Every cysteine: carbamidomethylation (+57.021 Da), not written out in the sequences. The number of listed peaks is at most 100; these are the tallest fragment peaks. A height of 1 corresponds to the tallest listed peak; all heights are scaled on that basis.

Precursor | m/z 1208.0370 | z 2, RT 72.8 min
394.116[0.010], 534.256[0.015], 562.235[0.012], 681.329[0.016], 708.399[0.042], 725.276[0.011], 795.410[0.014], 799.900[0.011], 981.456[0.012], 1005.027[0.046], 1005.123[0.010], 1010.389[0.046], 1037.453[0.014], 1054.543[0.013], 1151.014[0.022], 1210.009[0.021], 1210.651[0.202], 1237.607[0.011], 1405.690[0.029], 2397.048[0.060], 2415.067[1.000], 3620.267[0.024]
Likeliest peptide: NPYADYDGNPASVQELFDSQGK
Match confidence: toss-up, 60%
Peak identities: y5 at 534.256, y6 at 681.329, b9 at 1010.389, y21^2 at 1151.014, y11 at 1237.607, y13 at 1405.690, parent at 2415.067

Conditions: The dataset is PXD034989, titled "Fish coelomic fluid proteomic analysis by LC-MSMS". Protease for the digest: trypsin. Spectrometer: timsTOF Pro.